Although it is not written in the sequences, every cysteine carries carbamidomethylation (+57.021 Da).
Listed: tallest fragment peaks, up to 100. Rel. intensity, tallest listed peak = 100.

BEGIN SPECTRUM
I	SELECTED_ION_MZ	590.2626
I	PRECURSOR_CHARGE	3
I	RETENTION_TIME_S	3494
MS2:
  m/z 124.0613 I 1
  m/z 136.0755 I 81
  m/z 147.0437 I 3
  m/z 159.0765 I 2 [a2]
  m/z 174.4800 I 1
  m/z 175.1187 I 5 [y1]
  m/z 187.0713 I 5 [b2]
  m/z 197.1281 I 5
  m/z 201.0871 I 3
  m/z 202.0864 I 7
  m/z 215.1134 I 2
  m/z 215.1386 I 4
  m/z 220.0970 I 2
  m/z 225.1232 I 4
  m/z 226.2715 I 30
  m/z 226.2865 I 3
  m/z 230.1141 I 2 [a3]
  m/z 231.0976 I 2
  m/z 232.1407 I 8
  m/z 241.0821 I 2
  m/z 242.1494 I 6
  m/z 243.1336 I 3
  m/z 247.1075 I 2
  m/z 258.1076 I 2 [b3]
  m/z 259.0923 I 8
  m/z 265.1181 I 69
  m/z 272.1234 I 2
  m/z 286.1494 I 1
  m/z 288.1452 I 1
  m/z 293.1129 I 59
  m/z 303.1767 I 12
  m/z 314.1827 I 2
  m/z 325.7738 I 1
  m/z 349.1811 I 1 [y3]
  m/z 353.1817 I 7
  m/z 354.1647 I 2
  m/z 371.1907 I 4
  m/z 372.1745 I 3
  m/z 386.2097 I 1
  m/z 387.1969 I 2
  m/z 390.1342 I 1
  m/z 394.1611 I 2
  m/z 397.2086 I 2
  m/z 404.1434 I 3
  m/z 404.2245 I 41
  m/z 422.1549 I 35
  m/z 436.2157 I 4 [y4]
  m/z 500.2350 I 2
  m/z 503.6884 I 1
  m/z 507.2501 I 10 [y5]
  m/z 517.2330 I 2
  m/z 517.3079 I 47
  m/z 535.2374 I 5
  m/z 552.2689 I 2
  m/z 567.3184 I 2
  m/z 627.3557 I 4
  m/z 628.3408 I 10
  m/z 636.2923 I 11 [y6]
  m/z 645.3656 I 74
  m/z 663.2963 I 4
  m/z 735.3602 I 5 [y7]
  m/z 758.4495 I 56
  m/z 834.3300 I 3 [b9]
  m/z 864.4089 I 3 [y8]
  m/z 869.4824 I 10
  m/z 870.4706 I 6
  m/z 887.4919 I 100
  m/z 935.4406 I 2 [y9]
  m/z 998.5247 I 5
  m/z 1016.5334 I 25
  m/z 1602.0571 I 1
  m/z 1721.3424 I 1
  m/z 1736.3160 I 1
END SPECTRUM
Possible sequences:
1) DAAASM[Oxidation]AEAAEVEASSSR, high, 90%
Error: +4.4 ppm
Intensity explained: 6%
Cleavages seen: 10 of 17
Source protein: Kinesin motor domain-containing protein (CHLRE_13g588600v5, A0A2K3D0X3)
Protein positions: 771-788
Species: Chlamydomonas reinhardtii
Observed mass: 1767.766 Da
Residues whose order the peaks leave open: D1-A2, A4-A9

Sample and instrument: Species listed for the study: Synechocystis sp. PCC 6803 and Chlamydomonas reinhardtii. The study identifies interaction partners of the chloroplast protein VIA1 and the thylakoid remodelling factor VIPP1, using FLAG and anti-VIPP1 co-immunoprecipitation with mass spectrometry in Chlamydomonas reinhardtii under standard and high light, in wild type and via1 backgrounds, with bead-only or untagged controls. A FLAG IP of a tagged VIA1 ortholog in Synechocystis sp. PCC 6803 tests conservation. Experimental condition: extract: co-immunoprecipitation eluate, in-gel trypsin digest. Digestion enzyme: trypsin. MS2 fragmentation method: HCD.